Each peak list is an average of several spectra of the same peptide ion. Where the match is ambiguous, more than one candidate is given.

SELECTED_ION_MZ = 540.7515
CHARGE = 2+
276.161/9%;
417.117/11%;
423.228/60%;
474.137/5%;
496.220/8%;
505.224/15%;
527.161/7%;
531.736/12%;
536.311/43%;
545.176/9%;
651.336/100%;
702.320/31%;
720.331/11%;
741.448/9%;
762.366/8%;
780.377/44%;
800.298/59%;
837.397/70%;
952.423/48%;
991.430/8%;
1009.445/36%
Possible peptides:
* AGN(deam)GEDIFTR, 99%
Monoisotopic mass: 1079.4884 Da
Explained intensity: 81%
Fragment annotation:
276.161 y2
423.228 y3
536.311 y4
651.336 y5
780.377 y6
837.397 y7
952.423 y8
1009.445 y9
505.224 y9++
545.176 b6
762.366 y6-H2O
991.430 y9-H2O
496.220 y9-H2O++
527.161 b6-H2O
531.736 prec-H2O++
417.117 int N(deam)GED

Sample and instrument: The origin of the sample is Zea mays. Peptide fragmentation: CID.